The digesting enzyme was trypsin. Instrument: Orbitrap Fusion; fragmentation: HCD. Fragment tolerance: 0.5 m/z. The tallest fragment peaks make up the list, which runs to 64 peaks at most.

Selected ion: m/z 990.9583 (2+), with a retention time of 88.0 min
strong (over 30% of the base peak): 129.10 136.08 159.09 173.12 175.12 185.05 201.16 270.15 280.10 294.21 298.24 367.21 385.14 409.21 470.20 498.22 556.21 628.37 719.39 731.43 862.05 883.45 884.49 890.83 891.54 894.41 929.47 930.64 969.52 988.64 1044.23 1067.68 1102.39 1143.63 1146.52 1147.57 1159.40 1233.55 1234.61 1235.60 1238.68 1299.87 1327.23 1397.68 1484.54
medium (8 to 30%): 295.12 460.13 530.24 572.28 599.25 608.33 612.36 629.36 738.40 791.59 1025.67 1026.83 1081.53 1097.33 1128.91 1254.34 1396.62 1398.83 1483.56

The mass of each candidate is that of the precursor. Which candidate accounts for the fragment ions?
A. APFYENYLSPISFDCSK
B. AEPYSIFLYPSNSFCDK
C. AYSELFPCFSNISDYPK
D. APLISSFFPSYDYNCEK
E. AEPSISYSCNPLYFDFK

E; AEPSISYSCNPLYFDFK. The counts of b and y ions that match are 2 for A, 5 for B, 0 for C, 0 for D and 14 for E.

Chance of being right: 99%
Annotation: 129.10 -> y1-18, 136.08 -> Y immonium, 173.12 -> a2, 201.16 -> b2, 270.15 -> a3, 280.10 -> b3-18, 294.21 -> y2, 298.24 -> b3, 367.21 -> b4-18, 385.14 -> b4, 409.21 -> y3, 498.22 -> b5, 556.21 -> y4, 608.33 -> y10-18(2+), 719.39 -> y5, 890.83 -> y15(2+), 929.47 -> y7, 930.64 -> y7+i, 1146.52 -> y9, 1233.55 -> y10, 1234.61 -> y10+i, 1396.62 -> y11, 1483.56 -> y12